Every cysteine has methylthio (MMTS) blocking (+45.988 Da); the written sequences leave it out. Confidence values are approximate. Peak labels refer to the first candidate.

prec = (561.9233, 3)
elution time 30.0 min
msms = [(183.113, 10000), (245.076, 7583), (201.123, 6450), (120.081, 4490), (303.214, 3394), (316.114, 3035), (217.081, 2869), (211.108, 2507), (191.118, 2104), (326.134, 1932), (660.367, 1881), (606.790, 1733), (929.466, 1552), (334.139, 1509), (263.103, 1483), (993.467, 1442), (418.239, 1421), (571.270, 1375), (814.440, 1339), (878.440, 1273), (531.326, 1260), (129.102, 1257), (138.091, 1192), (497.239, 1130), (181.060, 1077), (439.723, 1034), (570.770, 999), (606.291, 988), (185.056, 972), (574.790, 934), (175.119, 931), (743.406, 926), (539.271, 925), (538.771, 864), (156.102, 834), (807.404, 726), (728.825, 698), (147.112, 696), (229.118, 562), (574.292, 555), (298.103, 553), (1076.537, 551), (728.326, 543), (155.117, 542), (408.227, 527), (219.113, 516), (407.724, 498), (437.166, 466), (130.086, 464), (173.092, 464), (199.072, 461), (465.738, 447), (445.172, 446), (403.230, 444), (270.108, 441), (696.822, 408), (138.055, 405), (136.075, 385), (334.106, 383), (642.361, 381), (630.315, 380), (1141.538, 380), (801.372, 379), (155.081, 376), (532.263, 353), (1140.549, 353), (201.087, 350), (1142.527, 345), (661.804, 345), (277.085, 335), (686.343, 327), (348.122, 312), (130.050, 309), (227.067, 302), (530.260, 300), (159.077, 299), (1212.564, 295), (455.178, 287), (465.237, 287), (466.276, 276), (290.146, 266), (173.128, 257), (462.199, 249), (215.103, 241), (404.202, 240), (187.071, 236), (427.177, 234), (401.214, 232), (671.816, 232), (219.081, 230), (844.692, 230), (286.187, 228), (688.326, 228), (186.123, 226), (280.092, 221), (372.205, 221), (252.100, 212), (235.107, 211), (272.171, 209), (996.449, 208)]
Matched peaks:
147.112  y1+
303.214  y2+
418.239  y3+
531.326  y4+
660.367  y5+
807.404  y6+
404.202  y6++
878.440  y7+
439.723  y7++
993.467  y8+
497.239  y8++
570.770  y9++
606.291  y10++
728.326  y12++
229.118  b2+
129.102  y1-H2O+
130.086  y1-NH3+
286.187  y2-NH3+
401.214  y3-NH3+
642.361  y5-H2O+
743.406  y6-CH4SO+
372.205  y6-CH4SO++
814.440  y7-CH4SO+
407.724  y7-CH4SO++
929.466  y8-CH4SO+
465.237  y8-CH4SO++
1076.537  y9-CH4SO+
538.771  y9-CH4SO++
574.292  y10-CH4SO++
661.804  y11-H2O++
211.108  b2-H2O+
326.134  b3-H2O+
455.178  b4-H2O+
201.123  a2+
298.103  int(DEA-H2O)
316.114  int(DEA)
334.106  int(DAM(+15.99))
334.139  int(AFD)
348.122  int(AM(+15.99)E)
120.081  immonium F
539.271  y9-CH4SO++ isotope
571.270  y9++ isotope
728.825  y12++ isotope
Proposed sequence: EVDEAFDAM(+15.99)EIDRK
Assignment confidence: 99%
Mods: oxidation on M9
Elemental formula: C70H110N18O28S
Intensity explained: 53%
Bond coverage: 11 of 13
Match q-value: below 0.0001
Taxon: Diaphorina citri

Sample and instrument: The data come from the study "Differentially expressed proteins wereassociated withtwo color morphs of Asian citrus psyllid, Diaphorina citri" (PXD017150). The sample material stems from Diaphorina citri. The sample was digested using trypsin. What were the spectra measured on? Q Exactive.